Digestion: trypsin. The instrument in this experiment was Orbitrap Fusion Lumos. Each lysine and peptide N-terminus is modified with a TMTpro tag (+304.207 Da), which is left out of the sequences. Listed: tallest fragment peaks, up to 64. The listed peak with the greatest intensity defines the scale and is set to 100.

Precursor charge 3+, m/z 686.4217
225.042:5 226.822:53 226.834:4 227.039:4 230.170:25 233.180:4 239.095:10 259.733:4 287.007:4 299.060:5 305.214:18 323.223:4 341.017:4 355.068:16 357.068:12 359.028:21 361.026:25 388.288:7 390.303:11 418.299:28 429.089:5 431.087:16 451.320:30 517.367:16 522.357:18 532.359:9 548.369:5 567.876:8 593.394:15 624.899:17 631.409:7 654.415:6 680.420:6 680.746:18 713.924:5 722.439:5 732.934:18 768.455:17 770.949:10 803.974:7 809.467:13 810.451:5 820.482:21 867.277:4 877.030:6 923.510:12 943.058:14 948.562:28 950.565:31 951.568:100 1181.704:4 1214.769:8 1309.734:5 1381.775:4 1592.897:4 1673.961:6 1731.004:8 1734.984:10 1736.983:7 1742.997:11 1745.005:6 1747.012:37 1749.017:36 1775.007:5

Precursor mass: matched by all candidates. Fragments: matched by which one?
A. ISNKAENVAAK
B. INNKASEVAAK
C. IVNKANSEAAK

Option C.

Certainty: firm
Peak assignments: 451.320 y1; 522.357 y2; 593.394 y3; 722.439 y4; 809.467 y5; 923.510 y6; 713.924 y8++; 770.949 y9++; 820.482 y10++; 418.299 b1; 517.367 b2; 631.409 b3; 532.359 b4++; 567.876 b5++; 624.899 b6++; 732.934 b8++; 768.455 b9++; 803.974 b10++; 390.303 a1; 680.420 precursor-H2O+++; 680.746 precursor-NH3+++; 305.214 cleaved tag